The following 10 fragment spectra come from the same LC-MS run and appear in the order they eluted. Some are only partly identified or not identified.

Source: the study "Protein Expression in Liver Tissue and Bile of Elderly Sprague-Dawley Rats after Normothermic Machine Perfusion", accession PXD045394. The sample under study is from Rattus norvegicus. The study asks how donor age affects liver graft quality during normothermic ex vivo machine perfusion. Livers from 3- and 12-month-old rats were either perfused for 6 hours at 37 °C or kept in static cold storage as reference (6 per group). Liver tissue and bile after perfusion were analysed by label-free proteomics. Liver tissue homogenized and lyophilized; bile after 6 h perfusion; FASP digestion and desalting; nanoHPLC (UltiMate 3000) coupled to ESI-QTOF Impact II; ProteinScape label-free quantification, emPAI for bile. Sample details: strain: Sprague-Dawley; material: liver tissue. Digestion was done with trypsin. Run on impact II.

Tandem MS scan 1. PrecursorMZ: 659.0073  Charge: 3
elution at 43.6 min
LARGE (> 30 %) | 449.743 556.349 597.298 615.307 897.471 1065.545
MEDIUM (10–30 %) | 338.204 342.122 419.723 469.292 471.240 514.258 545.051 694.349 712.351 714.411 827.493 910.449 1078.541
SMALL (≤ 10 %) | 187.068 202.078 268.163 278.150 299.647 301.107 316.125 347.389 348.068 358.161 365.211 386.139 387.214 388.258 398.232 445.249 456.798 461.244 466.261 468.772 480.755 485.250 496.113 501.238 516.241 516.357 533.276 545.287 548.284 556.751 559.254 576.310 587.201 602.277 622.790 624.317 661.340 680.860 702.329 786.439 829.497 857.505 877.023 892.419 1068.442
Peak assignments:
| m/z | ion |
|---|---|
| 388.258 | y3 |
| 556.349 | y5 |
| 897.471 | y8 |
| 1065.545 | y10 |
| 533.276 | y10^2+ |
| 680.860 | y13^2+ |
| 514.258 | b4 |
| 615.307 | b5 |
| 712.351 | b6 |
| 910.449 | b8 |
| 1078.541 | b10 |
| 597.298 | b5-H2O |
| 299.647 | b5-NH3^2+ |
| 694.349 | b6-H2O |
Candidates, best first:
  REEVTPPTPAPEDPAQLK | 90%
Mods: none | Order not shown by the fragments: R1-V4, P7-T8, P9-A10, P11-D13, P14-A15, Q16-K18

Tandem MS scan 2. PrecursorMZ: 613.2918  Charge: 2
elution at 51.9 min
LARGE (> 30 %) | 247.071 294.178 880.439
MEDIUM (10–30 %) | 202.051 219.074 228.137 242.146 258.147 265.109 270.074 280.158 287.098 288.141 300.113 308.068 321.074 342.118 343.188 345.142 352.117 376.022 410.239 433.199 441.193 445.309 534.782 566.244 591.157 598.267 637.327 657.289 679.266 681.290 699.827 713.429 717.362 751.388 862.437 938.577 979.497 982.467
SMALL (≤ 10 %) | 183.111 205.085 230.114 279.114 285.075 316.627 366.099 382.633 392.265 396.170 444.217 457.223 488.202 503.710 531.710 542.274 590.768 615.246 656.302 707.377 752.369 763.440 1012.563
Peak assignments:
| m/z | ion |
|---|---|
| 294.178 | y2 |
| 751.388 | y6 |
| 880.439 | y7 |
| 979.497 | y8 |
| 247.071 | b2 |
| 219.074 | a2 |
| 457.223 | VEVE internal |
Candidates, best first:
  DMVEVETQFK | 90%
Mods: none | Order not shown by the fragments: D1-M2, V5-Q8, F9-K10

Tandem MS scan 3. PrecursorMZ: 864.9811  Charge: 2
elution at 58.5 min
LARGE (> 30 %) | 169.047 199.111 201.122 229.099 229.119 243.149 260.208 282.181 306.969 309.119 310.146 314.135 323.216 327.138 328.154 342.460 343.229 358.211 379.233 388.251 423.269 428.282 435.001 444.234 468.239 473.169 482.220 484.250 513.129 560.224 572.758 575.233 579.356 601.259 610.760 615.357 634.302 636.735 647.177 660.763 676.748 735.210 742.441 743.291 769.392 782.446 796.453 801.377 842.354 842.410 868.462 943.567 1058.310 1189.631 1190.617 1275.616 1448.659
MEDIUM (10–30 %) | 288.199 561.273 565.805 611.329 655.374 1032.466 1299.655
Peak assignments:
| m/z | ion |
|---|---|
| 388.251 | y3 |
| 742.441 | y6 |
| 201.122 | b2 |
| 1299.655 | y11-NH3 |
| 282.181 | b3-H2O |
| 769.392 | b7-H2O |
| 868.462 | b8-H2O |
Candidates, best first:
  LSVLQMDVTKPEQIK | 60%

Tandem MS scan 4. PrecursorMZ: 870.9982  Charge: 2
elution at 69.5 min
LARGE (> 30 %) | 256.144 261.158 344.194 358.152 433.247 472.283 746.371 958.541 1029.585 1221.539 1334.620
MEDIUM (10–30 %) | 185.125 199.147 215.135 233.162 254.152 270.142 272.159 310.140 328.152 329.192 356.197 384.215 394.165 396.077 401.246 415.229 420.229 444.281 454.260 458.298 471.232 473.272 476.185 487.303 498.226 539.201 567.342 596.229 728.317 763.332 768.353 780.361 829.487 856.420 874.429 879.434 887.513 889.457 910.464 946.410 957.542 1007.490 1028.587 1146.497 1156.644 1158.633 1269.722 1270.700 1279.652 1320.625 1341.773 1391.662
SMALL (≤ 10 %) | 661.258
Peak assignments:
| m/z | ion |
|---|---|
| 829.487 | y8 |
| 957.542 | y10 |
| 1028.587 | y11 |
| 1156.644 | y12 |
| 1269.722 | y13 |
| 401.246 | b4 |
| 472.283 | b5 |
| 344.194 | y3-NH3 |
| 415.229 | y4-NH3 |
| 270.142 | b3-H2O |
| 454.260 | b5-H2O |
| 567.342 | b6-H2O |
| 444.281 | a5 |
Candidates, best first:
  STVLALQAAGAQVVAVSR | 90%
Mods: none | Order not shown by the fragments: S1-L4, A9-G10, A11-R18

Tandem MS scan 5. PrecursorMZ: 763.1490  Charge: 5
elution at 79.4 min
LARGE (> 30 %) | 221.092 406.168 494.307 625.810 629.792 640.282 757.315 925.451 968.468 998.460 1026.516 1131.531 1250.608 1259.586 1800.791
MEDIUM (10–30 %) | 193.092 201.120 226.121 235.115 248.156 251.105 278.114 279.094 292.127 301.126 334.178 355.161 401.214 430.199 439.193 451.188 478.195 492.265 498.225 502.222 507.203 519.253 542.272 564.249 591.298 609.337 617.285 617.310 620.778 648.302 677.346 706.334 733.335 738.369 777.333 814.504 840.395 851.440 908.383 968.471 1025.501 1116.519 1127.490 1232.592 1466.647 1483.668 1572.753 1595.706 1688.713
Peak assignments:
| m/z | ion |
|---|---|
| 677.346 | y6 |
| 968.468 | y9 |
| 1131.531 | y10 |
| 1800.791 | y15 |
| 629.792 | b10^2+ |
| 1483.668 | b12 |
| 1259.586 | b21^2+ |
| 640.282 | b5-NH3 |
| 1127.490 | b9-NH3 |
| 564.249 | b9-NH3^2+ |
| 620.778 | b10-H2O^2+ |
| 1466.647 | b12-NH3 |
| 733.335 | b12-H2O^2+ |
| 1595.706 | b13-NH3 |
| 292.127 | YGA internal |
| 355.161 | PQE internal |
Candidates, best first:
  QGWERPGWFNPQETAQVLDYDYYGAYGHQAHK | 90%
Mods: none | Order not shown by the fragments: Q1-N10, P11-Q12, E13-V17, L18-D21, G24-Y26, G27-K32

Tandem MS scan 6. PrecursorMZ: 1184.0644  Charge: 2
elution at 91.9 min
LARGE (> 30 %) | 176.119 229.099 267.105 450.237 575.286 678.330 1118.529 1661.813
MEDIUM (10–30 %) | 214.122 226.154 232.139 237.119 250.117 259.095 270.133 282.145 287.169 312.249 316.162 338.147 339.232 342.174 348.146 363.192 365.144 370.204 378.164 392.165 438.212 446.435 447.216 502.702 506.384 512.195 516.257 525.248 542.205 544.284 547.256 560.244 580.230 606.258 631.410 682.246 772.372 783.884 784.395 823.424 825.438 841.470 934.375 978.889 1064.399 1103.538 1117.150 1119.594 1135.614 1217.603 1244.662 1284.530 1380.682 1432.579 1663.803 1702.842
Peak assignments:
| m/z | ion |
|---|---|
| 1118.529 | y10 |
| 1217.603 | y11 |
| 1380.682 | y12 |
| 365.144 | b4 |
| 575.286 | b6 |
| 1661.813 | b16 |
Candidates, best first:
  YSGGLPMPPSYVPIAMSELSDR | 90%
Mods: none | Order not shown by the fragments: Y1-G4, L5-P6, M7-S10, P13-M16, S17-R22

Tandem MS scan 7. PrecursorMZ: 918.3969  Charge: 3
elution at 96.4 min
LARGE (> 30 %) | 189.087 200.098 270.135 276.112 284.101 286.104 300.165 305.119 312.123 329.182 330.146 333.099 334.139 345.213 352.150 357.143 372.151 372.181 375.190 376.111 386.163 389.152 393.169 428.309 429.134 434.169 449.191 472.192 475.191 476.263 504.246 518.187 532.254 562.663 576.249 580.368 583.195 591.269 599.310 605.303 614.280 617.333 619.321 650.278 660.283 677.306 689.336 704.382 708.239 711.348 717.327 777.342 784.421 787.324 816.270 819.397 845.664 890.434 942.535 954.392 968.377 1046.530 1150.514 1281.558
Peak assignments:
| m/z | ion |
|---|---|
| 476.263 | y4 |
| 605.303 | y5 |
| 704.382 | y6 |
| 819.397 | y7 |
| 1150.514 | y10 |
| 1281.558 | y11 |
| 189.087 | b2 |
| 352.150 | b3 |
| 334.139 | b3-H2O |
| 504.246 | b5-H2O |
Candidates, best first:
  STYLGDWYSVNWMEDSDVEDLTK | 90%
Mods: none | Order not shown by the fragments: S1-T2, L4-W12, E14-S16, D20-K23

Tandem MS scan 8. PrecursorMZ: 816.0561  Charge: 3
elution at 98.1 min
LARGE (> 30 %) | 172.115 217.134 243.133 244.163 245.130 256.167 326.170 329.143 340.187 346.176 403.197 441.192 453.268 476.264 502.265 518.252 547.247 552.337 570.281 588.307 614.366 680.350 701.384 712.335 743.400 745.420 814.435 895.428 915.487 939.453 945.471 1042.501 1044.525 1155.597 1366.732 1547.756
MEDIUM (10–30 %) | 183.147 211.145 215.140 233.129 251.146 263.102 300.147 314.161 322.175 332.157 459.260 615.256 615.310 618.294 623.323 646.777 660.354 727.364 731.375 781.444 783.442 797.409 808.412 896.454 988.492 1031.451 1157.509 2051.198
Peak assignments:
| m/z | ion |
|---|---|
| 476.264 | y4 |
| 623.323 | y5 |
| 680.350 | y6 |
| 808.412 | y7 |
| 895.428 | y8 |
| 1042.501 | y9 |
| 1155.597 | y10 |
| 988.492 | b8 |
| 233.129 | a2 |
Candidates, best first:
  YPSYVQHIMGDIFSQGFGPFR | 90%
Mods: none | Order not shown by the fragments: Y1-I8, M9-D11, G18-R21

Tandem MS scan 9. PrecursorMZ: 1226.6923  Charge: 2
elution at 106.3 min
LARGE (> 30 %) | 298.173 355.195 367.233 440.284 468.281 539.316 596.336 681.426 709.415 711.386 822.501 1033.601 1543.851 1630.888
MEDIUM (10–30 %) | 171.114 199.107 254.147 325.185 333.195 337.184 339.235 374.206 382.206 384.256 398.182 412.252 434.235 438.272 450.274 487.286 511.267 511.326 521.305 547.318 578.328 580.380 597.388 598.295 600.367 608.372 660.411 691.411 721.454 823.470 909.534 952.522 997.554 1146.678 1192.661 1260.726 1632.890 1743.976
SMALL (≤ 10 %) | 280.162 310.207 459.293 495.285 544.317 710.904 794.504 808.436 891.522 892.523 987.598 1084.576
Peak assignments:
| m/z | ion |
|---|---|
| 333.195 | y2 |
| 434.235 | y3 |
| 547.318 | y4 |
| 660.411 | y5 |
| 823.470 | y6 |
| 1033.601 | y8 |
| 1146.678 | y9 |
| 1260.726 | y10 |
| 1543.851 | y12 |
| 1630.888 | y13 |
| 1743.976 | y14 |
| 199.107 | b2 |
| 298.173 | b3 |
| 355.195 | b4 |
| 468.281 | b5 |
| 539.316 | b6 |
| 596.336 | b7 |
| 709.415 | b8 |
| 822.501 | b9 |
| 909.534 | b10 |
| 1192.661 | b12 |
| 280.162 | b3-H2O |
| 337.184 | b4-H2O |
| 450.274 | b5-H2O |
| 521.305 | b6-H2O |
| 578.328 | b7-H2O |
| 691.411 | b8-H2O |
| 891.522 | b10-H2O |
| 171.114 | a2 |
| 440.284 | a5 |
| 681.426 | a8 |
| 794.504 | a9 |
| 254.147 | PVG internal |
| 325.185 | NLP internal |
| 367.233 | PVGI internal |
| 374.206 | PLY internal |
| 398.182 | PWN internal |
| 487.286 | LPLY internal |
| 600.367 | PLYLL internal |
Candidates, best first:
  TPVGIAGLISPWNLPLYLLTWK | 99%
Mods: none | Order not shown by the fragments: T1-P2, P11-W12, P15-L16, W21-K22

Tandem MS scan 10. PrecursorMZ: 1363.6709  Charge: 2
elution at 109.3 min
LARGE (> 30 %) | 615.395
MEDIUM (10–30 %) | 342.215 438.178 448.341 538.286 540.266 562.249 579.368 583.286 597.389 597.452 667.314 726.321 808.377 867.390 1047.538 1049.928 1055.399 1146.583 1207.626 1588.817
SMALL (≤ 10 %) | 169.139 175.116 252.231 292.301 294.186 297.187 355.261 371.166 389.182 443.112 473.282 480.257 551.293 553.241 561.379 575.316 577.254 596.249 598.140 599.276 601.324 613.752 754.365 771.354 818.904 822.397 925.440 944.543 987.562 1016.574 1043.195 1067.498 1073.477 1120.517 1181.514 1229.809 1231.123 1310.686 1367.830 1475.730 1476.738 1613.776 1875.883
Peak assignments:
| m/z | ion |
|---|---|
| 175.116 | y1 |
| 551.293 | y5 |
| 1047.538 | y9 |
| 1146.583 | y10 |
| 1475.730 | y13 |
| 1588.817 | y14 |
| 1067.498 | b10 |
| 1120.517 | b11-H2O |
| 1476.738 | y13 M+1 |
Candidates, best first:
  (ac)-AAEPPTELESAIETVVTTFFTFAGR | 90%
Mods: acetylation on the N-terminus | Order not shown by the fragments: A1-S10, E13-V15, T17-F20, T21-G24